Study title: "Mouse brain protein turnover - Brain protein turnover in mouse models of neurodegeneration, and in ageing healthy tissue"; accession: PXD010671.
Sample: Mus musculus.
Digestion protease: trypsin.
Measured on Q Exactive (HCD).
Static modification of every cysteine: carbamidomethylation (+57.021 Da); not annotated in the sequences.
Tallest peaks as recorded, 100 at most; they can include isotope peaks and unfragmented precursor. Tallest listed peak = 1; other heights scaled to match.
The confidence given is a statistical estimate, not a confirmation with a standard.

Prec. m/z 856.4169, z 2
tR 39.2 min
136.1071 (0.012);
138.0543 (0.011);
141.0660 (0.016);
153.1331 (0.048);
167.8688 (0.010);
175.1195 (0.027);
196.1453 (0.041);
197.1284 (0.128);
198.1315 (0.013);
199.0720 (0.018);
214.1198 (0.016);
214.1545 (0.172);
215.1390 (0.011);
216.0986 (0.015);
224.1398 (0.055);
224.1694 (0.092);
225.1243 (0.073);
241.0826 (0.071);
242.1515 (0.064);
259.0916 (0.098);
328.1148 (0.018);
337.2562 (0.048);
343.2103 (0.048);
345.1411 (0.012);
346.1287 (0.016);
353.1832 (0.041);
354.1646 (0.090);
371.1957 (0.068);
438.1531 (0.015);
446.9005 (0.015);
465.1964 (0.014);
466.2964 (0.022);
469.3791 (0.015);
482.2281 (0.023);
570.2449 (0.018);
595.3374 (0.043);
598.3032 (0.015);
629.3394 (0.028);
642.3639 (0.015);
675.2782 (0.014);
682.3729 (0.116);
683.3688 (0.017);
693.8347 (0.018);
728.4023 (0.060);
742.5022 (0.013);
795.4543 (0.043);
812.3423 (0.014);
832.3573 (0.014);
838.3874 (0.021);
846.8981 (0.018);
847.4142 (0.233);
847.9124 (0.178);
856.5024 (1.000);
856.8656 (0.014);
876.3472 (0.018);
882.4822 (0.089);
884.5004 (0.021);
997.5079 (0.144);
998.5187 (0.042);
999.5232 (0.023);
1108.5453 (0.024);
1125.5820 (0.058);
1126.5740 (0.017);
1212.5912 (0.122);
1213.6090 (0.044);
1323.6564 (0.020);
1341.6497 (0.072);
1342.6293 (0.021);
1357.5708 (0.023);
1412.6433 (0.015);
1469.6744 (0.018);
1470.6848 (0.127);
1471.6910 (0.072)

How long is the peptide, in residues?
A total of 15 residues.

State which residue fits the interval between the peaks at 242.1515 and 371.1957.
Gap 129.0442: glutamate (E), residue mass 129.0426.

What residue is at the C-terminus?
Residue: lysine (K).

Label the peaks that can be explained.
153.1331 → y1
224.1694 → y2
337.2562 → y3
466.2964 → y4
595.3374 → y5
682.3729 → y6
795.4543 → y7
882.4822 → y8
997.5079 → y9
1125.5820 → y10
1212.5912 → y11
1341.6497 → y12
1470.6848 → y13
242.1515 → b2
371.1957 → b3
136.1071 → y1-NH3
1108.5453 → y10-NH3
598.3032 → y11-NH3++
1323.6564 → y12-H2O
224.1398 → b2-H2O
225.1243 → b2-NH3
353.1832 → b3-H2O
354.1646 → b3-NH3
482.2281 → b4-H2O
570.2449 → b5-NH3
812.3423 → b7-H2O
1357.5708 → b12-H2O
214.1545 → a2
847.4142 → precursor-H2O++
216.0986 → int. SQ
241.0826 → int. EE-H2O
259.0916 → int. EE
345.1411 → int. ESQ
847.9124 → precursor-H2O++ isotope
998.5187 → y9 isotope
999.5232 → y9 2nd isotope
1471.6910 → y13 isotope

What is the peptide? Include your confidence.
QLEESQDSLSEELAK[Label:13C(6)] (0.99)